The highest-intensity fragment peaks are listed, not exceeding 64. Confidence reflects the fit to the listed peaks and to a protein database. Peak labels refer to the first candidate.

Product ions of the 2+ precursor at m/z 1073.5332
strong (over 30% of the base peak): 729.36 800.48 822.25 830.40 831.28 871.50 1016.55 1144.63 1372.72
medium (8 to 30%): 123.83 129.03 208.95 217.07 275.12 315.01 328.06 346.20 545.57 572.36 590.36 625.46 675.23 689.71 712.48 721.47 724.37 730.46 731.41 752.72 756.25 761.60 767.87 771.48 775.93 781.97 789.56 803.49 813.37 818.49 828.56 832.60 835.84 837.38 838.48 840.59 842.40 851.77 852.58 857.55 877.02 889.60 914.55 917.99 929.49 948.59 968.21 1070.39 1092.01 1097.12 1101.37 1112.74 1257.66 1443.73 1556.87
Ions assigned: 275.12: y2 | 729.36: y6 | 830.40: y7 | 929.49: y8 | 1016.55: y9 | 1144.63: y10 | 1257.66: y11 | 1372.72: y12 | 1443.73: y13 | 1556.87: y14 | 590.36: b5 | 129.03: y1-H2O | 813.37: y7-NH3 | 871.50: b8-H2O | 217.07: a2 | 730.46: y6 isotope | 831.28: y7 isotope
Best candidate: LMDTELADLQSVTPEDIQK, 98%
PTMs: none
Chemical formula: C91H152N22O35S
Calculated monoisotopic mass: 2145.0511 Da
Mass error: +0.3 ppm
Explained intensity: 38%
Bonds covered: 10 of 18
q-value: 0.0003
Measured neutral mass: 2145.052 Da
Order not fixed by the main ion series: L1-E5, P14-I17, Q18-K19

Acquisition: Enzyme used for proteolysis: trypsin. Spectra were recorded on Orbitrap Fusion using HCD fragmentation. Fragment tolerance: 0.5 m/z.